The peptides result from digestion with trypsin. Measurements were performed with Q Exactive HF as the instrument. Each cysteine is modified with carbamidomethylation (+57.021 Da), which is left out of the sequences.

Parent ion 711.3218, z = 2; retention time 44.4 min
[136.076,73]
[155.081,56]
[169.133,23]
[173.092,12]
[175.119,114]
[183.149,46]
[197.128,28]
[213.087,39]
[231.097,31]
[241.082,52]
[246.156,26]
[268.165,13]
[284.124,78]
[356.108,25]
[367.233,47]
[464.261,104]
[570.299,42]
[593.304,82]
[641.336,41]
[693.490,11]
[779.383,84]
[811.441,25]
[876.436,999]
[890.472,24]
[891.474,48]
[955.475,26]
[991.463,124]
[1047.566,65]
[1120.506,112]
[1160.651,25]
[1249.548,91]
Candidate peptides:
- ATQ(deam)EDPWQ(deam)AFAR: 0.99
PTMs: deamidation on Q3 and deamidation on Q8
Calculated monoisotopic mass: 1420.6259 Da
Intensity explained: 76%
Backbone bonds with an ion: 9 of 11
Precursor neutral mass: 1420.629 Da
Stretches of unproven order: A1-T2, A9-F10
Peak labels: 175.119 is y1 +R | 246.156 is y2 +A | 464.261 is y4 +AF | 593.304 is y5 +Q(deam) | 779.383 is y6 +W | 876.436 is y7 +P | 991.463 is y8 +D | 1120.506 is y9 +E | 1249.548 is y10 +Q(deam) | 173.092 is b2 +AT | 155.081 is b2-18 | 284.124 is b3-18 | 213.087 is internal-DP | 231.097 is internal-TQ(deam)